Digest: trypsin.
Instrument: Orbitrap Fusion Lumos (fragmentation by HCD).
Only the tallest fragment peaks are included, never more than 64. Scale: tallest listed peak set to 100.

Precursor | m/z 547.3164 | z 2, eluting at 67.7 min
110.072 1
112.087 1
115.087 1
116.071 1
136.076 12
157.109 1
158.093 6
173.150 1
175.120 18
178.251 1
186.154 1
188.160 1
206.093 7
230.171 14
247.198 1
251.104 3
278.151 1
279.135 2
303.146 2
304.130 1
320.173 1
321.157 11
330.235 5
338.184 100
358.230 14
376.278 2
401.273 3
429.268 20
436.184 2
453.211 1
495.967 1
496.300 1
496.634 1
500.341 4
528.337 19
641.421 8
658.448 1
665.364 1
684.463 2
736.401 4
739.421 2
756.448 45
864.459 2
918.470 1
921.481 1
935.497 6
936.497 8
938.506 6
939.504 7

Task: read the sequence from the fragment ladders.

The uncharged mass of the precursor at m/z 547.3164 (2+) is 1092.618 Da.

Beginning at water plus a proton (19.018), read the y ions from the C-terminus:
y1 175.120: +156.102 = R
y2 338.184: +163.064 = Y
y3 453.211: +115.027 = D
y5 665.364: +212.153 = possibly L/I + V
y6 736.401: +71.037 = A
What remains between the final y ion and the whole peptide (MH+)? 357.22 = Q with the terminal +229.16

b series | from N-terminus | start H+ (1.007):
b1 358.230: +357.223 = Q with the terminal +229.16
b2 429.268: +71.038 = A
b3 528.337: +99.069 = V
b4 641.421: +113.084 = L/I
b5 756.448: +115.027 = D
Going from the last b ion to the whole peptide (MH+ minus water): 319.17 = possibly R + Y

The matching peptide is (+229.16)-QAVLDYR; 1092.613 Da is its calculated mass. The mass differences alone cannot distinguish L from I.

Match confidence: 0.99
Fragment assignments: {"y2": 338.18, "b5": 756.45, "b2": 429.27, "b3": 528.34, "y1": 175.12, "b1": 358.23, "intact tag": 230.17, "imm. Y": 136.08, "y2-NH3": 321.16, "b4": 641.42, "y1-NH3": 158.09, "a1": 330.24, "y6": 736.40, "a3": 500.34, "a2": 401.27, "y3-NH3": 436.18, "b5-NH3": 739.42, "y2-H2O": 320.17, "imm. R-NH3": 112.09, "y5": 665.36, "y3": 453.21, "y1-H2O": 157.11}